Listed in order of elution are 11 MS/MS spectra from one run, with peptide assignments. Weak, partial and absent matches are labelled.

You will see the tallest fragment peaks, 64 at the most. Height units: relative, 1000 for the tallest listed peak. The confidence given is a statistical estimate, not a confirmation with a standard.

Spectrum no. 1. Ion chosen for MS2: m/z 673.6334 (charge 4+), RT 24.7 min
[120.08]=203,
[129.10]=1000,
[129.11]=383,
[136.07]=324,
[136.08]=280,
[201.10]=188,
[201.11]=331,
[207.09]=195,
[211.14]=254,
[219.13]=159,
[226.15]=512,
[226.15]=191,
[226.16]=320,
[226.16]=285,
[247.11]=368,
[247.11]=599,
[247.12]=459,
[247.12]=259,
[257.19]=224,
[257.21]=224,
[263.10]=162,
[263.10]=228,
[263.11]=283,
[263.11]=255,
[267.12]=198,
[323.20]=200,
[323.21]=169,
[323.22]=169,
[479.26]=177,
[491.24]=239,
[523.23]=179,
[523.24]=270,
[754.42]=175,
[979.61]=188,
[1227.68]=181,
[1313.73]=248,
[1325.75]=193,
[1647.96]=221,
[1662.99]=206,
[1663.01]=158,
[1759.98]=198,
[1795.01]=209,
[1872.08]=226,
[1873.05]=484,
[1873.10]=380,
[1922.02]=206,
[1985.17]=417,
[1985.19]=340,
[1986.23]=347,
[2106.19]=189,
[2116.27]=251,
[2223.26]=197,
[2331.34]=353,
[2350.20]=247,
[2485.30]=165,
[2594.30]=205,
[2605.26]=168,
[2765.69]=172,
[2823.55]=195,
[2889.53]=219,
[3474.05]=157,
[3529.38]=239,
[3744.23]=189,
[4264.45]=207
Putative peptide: LPKPPKPVSKMRMATPLLM(+15.99)QALPM 0.65; else LPKPPKPVSKMRM(+15.99)ATPLLMQALPM 0.10; else LPKPPKPVSKM(+15.99)RMATPLLMQALPM 0.10; else something unlisted 0.15
The site of the modification is ambiguous.
Neutral mass: 2690.504 Da
Interpreted peaks under the best match: {"b2": 211.14, "y2": 247.11, "b20^3": 754.42, "b15": 1662.99, "b16": 1759.98, "b17": 1873.10, "b18": 1986.23}

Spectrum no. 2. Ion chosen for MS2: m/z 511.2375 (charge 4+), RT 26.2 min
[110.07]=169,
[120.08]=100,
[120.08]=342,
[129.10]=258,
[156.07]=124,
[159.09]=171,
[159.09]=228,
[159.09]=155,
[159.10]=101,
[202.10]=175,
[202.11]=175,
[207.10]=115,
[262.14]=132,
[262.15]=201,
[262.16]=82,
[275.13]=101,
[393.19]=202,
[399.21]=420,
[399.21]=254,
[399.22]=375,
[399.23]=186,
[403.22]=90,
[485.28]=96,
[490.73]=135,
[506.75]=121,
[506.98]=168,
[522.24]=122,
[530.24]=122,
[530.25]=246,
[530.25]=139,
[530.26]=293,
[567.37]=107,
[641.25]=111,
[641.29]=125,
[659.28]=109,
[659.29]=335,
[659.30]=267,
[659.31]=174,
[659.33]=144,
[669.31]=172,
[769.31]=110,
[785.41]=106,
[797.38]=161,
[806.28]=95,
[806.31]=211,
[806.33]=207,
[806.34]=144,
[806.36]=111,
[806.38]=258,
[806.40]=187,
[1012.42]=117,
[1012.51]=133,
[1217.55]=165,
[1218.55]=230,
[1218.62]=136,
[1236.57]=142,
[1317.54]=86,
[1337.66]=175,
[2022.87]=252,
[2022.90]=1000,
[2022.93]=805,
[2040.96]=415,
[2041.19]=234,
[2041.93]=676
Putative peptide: ESWM(+15.99)HHWLLFEMSRH 0.90
PTMs: oxidation on M4 | Precursor error: +6.0 ppm | Explained intensity: 30% | Neutral mass: 2040.921 Da
Interpreted peaks: {"imm. H": 110.07, "imm. F": 120.08, "y1": 156.07, "imm. W": 159.09, "y3": 399.21, "precursor-NH3^4": 506.98, "y4": 530.25, "y5-H2O": 641.29, "y5": 659.29, "y10-H2O^2": 669.31, "b6-H2O": 806.31, "y6": 806.36, "b9-H2O": 1218.55, "y9": 1218.62, "b9": 1236.57, "y10-H2O": 1337.66, "precursor": 2041.93}

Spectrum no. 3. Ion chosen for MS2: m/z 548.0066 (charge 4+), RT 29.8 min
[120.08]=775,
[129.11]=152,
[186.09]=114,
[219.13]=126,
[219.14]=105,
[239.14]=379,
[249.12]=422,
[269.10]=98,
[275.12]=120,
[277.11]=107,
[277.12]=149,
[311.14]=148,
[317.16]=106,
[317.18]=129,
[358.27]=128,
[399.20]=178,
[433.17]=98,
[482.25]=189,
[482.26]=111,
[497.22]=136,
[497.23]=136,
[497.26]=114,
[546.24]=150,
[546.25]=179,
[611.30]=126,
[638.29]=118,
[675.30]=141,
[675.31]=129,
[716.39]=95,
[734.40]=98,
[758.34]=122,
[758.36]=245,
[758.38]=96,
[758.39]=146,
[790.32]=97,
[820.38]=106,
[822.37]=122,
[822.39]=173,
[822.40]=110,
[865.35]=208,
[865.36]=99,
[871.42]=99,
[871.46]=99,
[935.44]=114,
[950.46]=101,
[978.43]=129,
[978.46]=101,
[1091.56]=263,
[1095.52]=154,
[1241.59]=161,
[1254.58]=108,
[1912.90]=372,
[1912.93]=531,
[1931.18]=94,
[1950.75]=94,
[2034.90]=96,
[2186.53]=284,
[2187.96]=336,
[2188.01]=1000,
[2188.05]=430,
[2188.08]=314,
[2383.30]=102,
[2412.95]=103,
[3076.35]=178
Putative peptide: FESWMHHWLLFEM(+15.99)SRH 0.90
PTMs: oxidation on M13 | Precursor error: +9.2 ppm | Explained intensity: 29% | Neutral mass: 2187.997 Da
Interpreted peaks: {"imm. F": 120.08, "a2": 249.12, "b2": 277.12, "y3": 399.20, "y4-CH4SO": 482.25, "y4": 546.24, "y14^3": 638.29, "y5": 675.30, "b10-H2O^2": 675.31, "y6-CH4SO": 758.36, "y12^2": 820.38, "y6": 822.37, "y7-CH4SO": 871.46, "y7": 935.44, "b9": 1254.58, "y14": 1912.90}

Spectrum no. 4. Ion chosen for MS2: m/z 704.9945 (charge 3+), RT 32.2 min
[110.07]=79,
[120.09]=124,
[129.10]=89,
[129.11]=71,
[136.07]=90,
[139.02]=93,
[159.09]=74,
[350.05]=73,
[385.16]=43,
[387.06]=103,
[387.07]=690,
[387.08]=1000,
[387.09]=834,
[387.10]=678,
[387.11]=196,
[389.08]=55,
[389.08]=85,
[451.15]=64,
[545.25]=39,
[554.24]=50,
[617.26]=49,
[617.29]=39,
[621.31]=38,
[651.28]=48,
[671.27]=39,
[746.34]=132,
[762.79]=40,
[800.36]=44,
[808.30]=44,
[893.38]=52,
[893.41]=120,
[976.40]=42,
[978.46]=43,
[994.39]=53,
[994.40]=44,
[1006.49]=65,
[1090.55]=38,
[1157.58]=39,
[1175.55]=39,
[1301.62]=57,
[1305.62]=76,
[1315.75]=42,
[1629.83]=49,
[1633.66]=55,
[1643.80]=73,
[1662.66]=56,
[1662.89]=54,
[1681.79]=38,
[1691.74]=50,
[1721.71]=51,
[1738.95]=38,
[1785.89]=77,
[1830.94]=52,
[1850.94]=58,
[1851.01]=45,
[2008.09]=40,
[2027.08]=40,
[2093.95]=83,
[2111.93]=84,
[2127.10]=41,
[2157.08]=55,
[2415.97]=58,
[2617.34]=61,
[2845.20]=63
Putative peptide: ESWMHHWLLFEMSRHS 0.90
PTMs: none | Precursor error: +7.5 ppm | Explained intensity: 12% | Neutral mass: 2111.962 Da
Interpreted peaks: {"imm. H": 110.07, "imm. W": 159.09, "b3-H2O": 385.16, "b8-H2O^2": 545.25, "b8^2": 554.24, "y5": 617.29, "b5": 671.27, "y6": 746.34, "b6": 808.30, "y7": 893.38, "b7-H2O": 976.40, "b7": 994.40, "y8": 1006.49, "y10": 1305.62}

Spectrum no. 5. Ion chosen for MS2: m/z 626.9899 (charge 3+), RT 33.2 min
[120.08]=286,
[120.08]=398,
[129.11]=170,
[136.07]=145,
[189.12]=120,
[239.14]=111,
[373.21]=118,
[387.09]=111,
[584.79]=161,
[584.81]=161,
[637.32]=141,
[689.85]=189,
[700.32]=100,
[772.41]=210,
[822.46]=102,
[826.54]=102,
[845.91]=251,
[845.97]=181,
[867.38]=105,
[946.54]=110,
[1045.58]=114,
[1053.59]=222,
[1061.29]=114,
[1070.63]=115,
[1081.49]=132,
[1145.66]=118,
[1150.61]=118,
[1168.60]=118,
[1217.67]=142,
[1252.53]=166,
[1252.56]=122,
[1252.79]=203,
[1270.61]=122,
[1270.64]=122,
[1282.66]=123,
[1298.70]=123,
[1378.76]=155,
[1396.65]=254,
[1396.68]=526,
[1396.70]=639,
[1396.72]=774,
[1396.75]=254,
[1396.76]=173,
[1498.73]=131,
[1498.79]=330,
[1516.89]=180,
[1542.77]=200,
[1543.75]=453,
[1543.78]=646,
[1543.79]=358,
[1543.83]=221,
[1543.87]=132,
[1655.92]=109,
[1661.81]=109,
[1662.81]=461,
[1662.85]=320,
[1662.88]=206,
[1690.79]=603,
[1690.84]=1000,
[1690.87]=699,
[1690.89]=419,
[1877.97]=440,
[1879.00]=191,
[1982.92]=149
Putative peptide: (-17.03)-QRRVMKGVDDLDFFIG 0.90
PTMs: cyclisation to pyroglutamate on the N-terminus | Precursor error: +1.1 ppm | Explained intensity: 30% | Neutral mass: 1877.948 Da
Interpreted peaks: {"imm. F": 120.08, "y2": 189.12, "b10^2": 584.79, "b5-NH3": 637.32, "b12-H2O^2": 689.85, "b13^2": 772.41, "b7-NH3": 822.46, "b14^2": 845.91, "b9": 1053.59, "b10-H2O": 1150.61, "b10": 1168.60, "b12": 1396.70, "b13": 1543.78, "a14": 1662.85, "b14": 1690.84}

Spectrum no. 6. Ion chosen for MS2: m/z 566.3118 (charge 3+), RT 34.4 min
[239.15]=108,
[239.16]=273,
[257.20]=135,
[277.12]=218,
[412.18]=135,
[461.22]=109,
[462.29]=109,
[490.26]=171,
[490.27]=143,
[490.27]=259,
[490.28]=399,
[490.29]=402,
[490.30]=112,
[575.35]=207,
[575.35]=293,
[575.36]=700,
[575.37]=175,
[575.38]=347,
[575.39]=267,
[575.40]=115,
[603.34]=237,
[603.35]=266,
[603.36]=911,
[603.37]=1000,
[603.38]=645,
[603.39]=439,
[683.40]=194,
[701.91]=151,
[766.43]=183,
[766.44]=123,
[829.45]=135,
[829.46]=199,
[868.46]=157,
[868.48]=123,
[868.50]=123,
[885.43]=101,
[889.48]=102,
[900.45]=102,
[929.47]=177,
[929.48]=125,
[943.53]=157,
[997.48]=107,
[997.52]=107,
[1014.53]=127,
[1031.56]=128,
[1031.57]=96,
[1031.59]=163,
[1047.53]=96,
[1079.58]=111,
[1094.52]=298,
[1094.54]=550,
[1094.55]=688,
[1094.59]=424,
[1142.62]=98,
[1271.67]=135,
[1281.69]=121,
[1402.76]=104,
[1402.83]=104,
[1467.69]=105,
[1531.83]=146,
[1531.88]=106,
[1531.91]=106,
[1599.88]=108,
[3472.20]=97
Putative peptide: RVFSIPEGQKLFEF 0.99
PTMs: none | Precursor error: +8.9 ppm | Explained intensity: 34% | Neutral mass: 1695.914 Da
Interpreted peaks: {"b2-NH3": 239.15, "y2-H2O": 277.12, "int(PEGQ)": 412.18, "a4": 462.29, "y8-H2O^2": 490.26, "b4": 490.28, "a5": 575.36, "b5": 603.36, "y5": 683.40, "b12^2": 701.91, "b13^2": 766.43, "b7": 829.45, "y7": 868.46, "y8": 997.48, "b9-NH3": 997.52, "b9": 1014.53, "y9": 1094.55, "b10": 1142.62, "b12": 1402.76, "b13": 1531.83}

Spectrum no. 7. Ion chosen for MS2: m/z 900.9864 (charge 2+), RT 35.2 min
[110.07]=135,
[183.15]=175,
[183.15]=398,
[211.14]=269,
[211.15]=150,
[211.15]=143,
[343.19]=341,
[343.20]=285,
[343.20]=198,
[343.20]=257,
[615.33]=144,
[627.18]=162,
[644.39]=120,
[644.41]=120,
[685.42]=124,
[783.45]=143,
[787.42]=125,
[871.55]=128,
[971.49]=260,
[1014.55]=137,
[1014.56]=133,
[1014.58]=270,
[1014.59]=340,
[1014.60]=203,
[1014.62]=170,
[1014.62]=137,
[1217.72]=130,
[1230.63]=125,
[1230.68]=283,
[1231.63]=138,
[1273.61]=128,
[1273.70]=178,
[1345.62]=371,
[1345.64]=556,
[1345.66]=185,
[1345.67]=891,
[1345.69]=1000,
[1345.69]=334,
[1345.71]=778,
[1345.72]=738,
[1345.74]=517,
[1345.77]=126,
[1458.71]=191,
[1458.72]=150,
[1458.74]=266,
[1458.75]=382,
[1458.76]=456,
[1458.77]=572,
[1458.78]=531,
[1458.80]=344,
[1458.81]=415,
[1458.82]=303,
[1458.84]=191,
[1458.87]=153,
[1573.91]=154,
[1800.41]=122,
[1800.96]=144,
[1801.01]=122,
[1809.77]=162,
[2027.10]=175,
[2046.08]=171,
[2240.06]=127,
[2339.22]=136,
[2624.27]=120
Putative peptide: LNFIRGVVDSEDLPLN 0.90
PTMs: none | Precursor error: +9.1 ppm | Explained intensity: 16% | Neutral mass: 1799.958 Da
Interpreted peaks: {"y3": 343.20, "b5": 644.39, "b7-NH3": 783.45, "y14^2": 787.42, "b9": 1014.58, "b11": 1230.63, "b11 M+1": 1231.63, "b12": 1345.67, "b13": 1458.76, "precursor": 1800.96}

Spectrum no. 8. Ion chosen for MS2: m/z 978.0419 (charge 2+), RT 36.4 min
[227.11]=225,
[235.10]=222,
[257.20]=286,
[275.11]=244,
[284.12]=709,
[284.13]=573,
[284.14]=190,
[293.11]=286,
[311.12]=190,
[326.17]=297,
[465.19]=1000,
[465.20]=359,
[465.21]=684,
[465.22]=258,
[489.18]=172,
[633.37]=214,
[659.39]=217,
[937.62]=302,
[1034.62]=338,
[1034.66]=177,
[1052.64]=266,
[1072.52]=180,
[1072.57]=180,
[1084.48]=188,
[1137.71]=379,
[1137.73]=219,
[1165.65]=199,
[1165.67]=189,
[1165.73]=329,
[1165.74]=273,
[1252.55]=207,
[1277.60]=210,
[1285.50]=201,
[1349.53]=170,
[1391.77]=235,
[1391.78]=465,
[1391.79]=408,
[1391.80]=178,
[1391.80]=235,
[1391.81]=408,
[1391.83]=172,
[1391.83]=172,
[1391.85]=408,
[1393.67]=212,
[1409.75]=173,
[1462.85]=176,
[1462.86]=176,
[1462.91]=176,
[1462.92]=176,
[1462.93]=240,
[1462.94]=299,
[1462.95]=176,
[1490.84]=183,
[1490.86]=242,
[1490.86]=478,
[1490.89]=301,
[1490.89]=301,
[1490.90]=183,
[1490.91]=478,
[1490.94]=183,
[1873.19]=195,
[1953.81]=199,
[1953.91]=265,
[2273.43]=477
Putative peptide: NRLLLQQVSLPEVPGEY 0.90
PTMs: none | Precursor error: +8.6 ppm | Explained intensity: 20% | Neutral mass: 1954.069 Da
Interpreted peaks: {"y2-H2O": 293.11, "y2": 311.12, "y4": 465.19, "b9-H2O": 1034.62, "b9": 1052.64, "a10": 1137.71, "b10": 1165.73, "b12": 1391.80, "a13": 1462.86, "b13": 1490.86}

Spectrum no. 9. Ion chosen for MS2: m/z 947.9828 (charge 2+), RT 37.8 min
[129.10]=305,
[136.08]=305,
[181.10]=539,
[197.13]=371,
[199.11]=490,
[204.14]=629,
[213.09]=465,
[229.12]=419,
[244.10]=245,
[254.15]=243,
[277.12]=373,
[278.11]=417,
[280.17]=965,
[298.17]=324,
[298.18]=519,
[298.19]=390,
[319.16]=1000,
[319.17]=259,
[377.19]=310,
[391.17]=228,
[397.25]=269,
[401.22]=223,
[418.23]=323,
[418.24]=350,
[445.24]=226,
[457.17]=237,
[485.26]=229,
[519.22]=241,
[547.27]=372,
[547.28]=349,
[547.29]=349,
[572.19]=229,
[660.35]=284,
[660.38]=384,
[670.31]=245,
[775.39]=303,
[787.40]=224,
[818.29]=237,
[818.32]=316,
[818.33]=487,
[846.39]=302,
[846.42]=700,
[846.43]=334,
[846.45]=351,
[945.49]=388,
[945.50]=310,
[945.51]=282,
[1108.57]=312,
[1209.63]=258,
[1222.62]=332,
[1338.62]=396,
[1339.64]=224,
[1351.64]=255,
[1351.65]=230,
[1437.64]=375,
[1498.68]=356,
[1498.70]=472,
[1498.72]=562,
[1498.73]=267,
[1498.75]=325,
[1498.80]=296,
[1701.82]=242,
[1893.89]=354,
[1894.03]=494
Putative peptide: VPTVFENYVADIEVDGK 0.99
PTMs: none | Precursor error: +7.9 ppm | Explained intensity: 37% | Neutral mass: 1893.951 Da
Interpreted peaks: {"y1-H2O": 129.10, "imm. Y": 136.08, "b2": 197.13, "y2": 204.14, "b3-H2O": 280.17, "b3": 298.18, "y3": 319.16, "b4": 397.25, "y4": 418.23, "int(PTVF)": 445.24, "y5": 547.27, "y6": 660.35, "y7": 775.39, "b7": 787.40, "y8": 846.42, "y9": 945.49, "y10": 1108.57, "y11": 1222.62, "y12": 1351.64, "y13": 1498.70}

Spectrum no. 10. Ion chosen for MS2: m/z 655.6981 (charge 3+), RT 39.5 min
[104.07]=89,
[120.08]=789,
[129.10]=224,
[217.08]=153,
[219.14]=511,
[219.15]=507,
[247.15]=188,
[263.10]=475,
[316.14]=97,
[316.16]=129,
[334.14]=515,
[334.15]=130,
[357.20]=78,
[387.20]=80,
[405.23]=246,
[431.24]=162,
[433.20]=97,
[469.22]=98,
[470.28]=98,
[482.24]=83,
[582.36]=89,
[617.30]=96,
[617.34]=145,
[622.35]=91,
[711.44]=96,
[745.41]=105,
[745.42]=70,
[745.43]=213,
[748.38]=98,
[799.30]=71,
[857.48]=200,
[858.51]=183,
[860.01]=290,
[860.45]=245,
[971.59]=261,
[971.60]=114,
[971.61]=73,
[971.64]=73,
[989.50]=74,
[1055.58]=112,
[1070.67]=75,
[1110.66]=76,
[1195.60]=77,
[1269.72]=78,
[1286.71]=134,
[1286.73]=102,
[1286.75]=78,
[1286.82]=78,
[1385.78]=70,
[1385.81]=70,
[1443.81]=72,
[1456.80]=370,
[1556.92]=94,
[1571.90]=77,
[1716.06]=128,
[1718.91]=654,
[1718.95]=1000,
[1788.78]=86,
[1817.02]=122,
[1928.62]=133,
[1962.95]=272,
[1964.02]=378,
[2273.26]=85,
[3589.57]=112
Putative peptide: FVFDAVTDVIIKNNLKE 0.99
PTMs: none | Precursor error: +5.4 ppm | Explained intensity: 35% | Neutral mass: 1964.072 Da
Interpreted peaks: {"imm. F": 120.08, "a2": 219.15, "b2": 247.15, "int(VTD)": 316.16, "int(FDA)": 334.14, "y5": 617.34, "y6": 745.42, "y7": 858.51, "y8": 971.59, "y9": 1070.67, "y11-NH3": 1269.72, "y11": 1286.73, "y12": 1385.81, "y13": 1456.80, "y14": 1571.90, "y15": 1718.91}

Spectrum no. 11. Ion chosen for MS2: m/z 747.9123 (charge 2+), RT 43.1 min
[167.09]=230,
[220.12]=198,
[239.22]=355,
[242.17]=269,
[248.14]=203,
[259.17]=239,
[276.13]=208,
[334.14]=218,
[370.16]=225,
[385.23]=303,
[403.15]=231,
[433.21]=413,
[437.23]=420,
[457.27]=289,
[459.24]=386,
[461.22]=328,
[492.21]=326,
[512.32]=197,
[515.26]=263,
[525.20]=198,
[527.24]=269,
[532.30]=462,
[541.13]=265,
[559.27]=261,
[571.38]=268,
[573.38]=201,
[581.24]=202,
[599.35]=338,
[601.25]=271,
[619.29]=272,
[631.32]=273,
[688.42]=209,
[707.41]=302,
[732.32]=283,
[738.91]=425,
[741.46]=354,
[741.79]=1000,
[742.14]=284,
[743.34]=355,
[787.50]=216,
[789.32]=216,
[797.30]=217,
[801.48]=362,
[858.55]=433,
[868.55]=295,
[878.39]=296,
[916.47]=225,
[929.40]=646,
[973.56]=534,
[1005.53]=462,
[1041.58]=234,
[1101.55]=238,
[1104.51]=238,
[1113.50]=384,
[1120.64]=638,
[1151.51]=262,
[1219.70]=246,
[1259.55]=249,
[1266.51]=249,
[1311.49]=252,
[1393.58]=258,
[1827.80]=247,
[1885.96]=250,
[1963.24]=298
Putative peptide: QFVFDAVTDVIIK 0.90
PTMs: none | Precursor error: -2.0 ppm | Explained intensity: 18% | Neutral mass: 1493.810 Da
Interpreted peaks: {"a2": 248.14, "b2": 276.13, "b5-H2O": 619.29, "y6": 688.42, "precursor-H2O^2": 738.91, "y7": 787.50, "y8": 858.55, "y9": 973.56, "b10-H2O": 1104.51, "y10": 1120.64, "y11": 1219.70}

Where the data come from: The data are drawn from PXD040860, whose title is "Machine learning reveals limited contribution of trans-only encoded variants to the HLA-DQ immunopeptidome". The sample comes from Homo sapiens. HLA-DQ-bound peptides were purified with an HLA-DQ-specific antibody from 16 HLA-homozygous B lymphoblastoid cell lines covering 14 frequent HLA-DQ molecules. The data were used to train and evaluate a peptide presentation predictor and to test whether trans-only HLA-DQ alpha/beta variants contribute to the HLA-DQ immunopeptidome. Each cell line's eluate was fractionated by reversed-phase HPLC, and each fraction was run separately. The sample: run type: fraction series; strain: IHW09063; material: HLA-homozygous B lymphoblastoid cells; medium: RPMI with 15% fetal bovine serum and sodium pyruvate; extract: HLA-DQ-bound peptides (SPVL3 antibody affinity eluate); fraction: RP-HPLC fraction 25. There was no protease digestion in this experiment. Recorded on TripleTOF 5600.